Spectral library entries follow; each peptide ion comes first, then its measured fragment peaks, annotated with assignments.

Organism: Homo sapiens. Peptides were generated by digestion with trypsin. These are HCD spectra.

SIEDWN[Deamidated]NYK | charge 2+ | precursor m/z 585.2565
* 128.106	7.1
* 129.102	3.1 (y1-H2O)
* 130.086	1.7 (y1-NH3)
* 136.075	2.5 (immonium Y)
* 147.112	2.6 (y1)
* 159.091	5.9 (immonium W)
* 171.149	1.6
* 173.128	100.0 (a2)
* 187.086	1.1
* 201.122	14.4 (b2)
* 227.065	1.3
* 230.076	1.2 (int. N[Deamidated]N)
* 250.118	1.7
* 302.113	2.0 (int. DW)
* 310.174	5.4 (y2)
* 354.650	1.8 (y5-NH3²⁺)
* 385.150	1.1
* 395.133	1.8
* 407.191	2.9 (y3-NH3)
* 413.145	1.3
* 416.153	1.3 (int. WN[Deamidated]N)
* 424.217	7.7 (y3)
* 522.219	2.4 (y4-NH3)
* 528.167	1.3
* 539.244	7.5 (y4)
* 674.341	1.1
* 694.246	1.1
* 708.293	1.4 (y5-NH3)
* 725.322	12.9 (y5)
* 805.283	1.8
* 823.304	1.6
* 840.349	6.8 (y6)
* 951.381	6.5 (y7-H2O)
* 969.391	15.7 (y7)
* 973.490	1.1
Match confidence: confident, 98%